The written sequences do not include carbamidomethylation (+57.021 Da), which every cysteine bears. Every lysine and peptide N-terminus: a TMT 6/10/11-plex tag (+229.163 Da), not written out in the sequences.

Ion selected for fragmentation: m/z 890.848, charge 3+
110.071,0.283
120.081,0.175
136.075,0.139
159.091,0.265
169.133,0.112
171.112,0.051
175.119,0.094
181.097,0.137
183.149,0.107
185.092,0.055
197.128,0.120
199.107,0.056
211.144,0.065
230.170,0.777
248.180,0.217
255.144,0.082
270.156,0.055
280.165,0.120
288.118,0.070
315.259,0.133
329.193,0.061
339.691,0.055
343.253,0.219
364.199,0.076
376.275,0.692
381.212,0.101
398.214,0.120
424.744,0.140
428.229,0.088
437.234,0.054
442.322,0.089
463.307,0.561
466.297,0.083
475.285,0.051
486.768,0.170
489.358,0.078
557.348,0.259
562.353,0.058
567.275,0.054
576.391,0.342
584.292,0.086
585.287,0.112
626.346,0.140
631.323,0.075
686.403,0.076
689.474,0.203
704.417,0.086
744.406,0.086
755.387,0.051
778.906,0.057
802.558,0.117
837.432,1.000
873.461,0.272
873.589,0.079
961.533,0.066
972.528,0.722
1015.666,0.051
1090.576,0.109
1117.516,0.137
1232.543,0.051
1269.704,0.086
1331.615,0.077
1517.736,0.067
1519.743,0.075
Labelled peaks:
tag ion	230.17
int. TEG	288.12
y1	376.28
y2	463.31
y3	576.39
int. PTVTEG	585.29
b5-H2O	626.35
y4	689.47
y5	802.56
b7	873.46
y6	873.59
b8	972.53
y8	1015.67
b11	1269.70
Peptide candidates:
- AASQGTQVPTVTEGVAAALLLSK | probable
Mods: only the fixed ones
Matched intensity: 41%
Bonds covered: 10 of 22
From protein: Stalled ribosome sensor GCN1 (Gcn1, E9PVA8)
Residues: 476-498
Organism: Mus musculus

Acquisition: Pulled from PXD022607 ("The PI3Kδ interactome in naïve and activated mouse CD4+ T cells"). The material is from Mus musculus. Experimental condition: material: CD4+ T cell blasts; extract: streptavidin affinity purification; mixed: p110δ-AviTag vs control pull-down, unstimulated vs TCR-stimulated. Enzymatic digestion was performed using trypsin. Setup: Q Exactive Plus, HCD.